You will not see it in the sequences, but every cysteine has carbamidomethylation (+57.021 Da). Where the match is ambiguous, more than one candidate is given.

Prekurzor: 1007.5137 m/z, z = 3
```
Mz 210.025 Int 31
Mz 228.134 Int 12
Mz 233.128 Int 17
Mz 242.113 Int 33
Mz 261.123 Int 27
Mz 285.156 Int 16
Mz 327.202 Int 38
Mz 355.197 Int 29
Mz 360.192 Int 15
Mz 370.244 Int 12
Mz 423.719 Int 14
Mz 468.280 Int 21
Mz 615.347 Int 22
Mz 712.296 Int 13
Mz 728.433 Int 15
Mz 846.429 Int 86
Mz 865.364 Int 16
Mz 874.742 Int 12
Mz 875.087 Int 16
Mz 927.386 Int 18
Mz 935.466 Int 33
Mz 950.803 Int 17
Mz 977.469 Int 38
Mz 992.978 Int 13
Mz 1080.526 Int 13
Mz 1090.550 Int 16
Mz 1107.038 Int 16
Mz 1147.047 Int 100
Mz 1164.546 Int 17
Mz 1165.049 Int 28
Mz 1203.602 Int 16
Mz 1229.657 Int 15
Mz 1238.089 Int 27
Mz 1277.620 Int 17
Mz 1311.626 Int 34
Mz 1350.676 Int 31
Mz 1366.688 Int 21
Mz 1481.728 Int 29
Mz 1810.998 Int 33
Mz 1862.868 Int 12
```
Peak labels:
y5: 712.296
y9: 1080.526
y12: 1366.688
y13: 1481.728
y16: 1862.868
y20(2+): 1147.047
b3: 242.113
b4: 355.197
b5: 468.280
b6: 615.347
b7: 728.433
a4: 327.202
Possible peptides:
1) SPGIIFIPGYLSYMN(deam)GTKALAIEEFCK (0.90)
Mods: deamidation on N15
Formula: C140H214N30O40S2
Matched intensity: 35%
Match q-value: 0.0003
Measured neutral mass: 3019.519 Da
Order not shown by the fragments: S1-G3, P8-L11, S12-M14, G16-K18, A19-I22, E23-K27

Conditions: The study covers Homo sapiens and Mus musculus. Proteins were subjected to digestion with trypsin. Analysis was carried out on Q Exactive.